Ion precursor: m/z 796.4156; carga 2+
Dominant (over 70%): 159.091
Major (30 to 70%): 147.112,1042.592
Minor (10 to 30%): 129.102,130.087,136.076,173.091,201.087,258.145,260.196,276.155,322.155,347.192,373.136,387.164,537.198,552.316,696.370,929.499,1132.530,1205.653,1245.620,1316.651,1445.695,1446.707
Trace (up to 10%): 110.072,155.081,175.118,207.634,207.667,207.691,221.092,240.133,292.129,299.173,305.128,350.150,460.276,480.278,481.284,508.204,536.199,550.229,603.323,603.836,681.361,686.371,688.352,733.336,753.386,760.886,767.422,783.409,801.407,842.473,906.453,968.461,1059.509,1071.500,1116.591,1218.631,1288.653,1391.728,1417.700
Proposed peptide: AEWYLSRPELAEK - 90%
Formula: C73H110N18O22; Intensity explained: 74%; Bonds covered: 11 of 12; Specificity: one end was not made by the enzyme; Stretches of unproven order: P8-E9
Annotated peaks: y1 (147.112), y2 (276.155), y3 (347.192), y4 (460.276), y6 (686.371), y7 (842.473), y8 (929.499), y9 (1042.592), y10 (1205.653), y10^2+ (603.323), y11 (1391.728), y11^2+ (696.370), y12^2+ (760.886), b2 (201.087), b3 (387.164), b4 (550.229), b7 (906.453), b9 (1132.530), b10 (1245.620), b11 (1316.651), b12 (1445.695), y1-18 (129.102), y1-17 (130.087), y2-18 (258.145), a2 (173.091), a12 (1417.700), int. WY-28 (322.155), int. WY (350.150), imm. Y (136.076), imm. W (159.091), b12 iso1 (1446.707)

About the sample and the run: The protease here was trypsin. Run on Q Exactive, fragmented with HCD.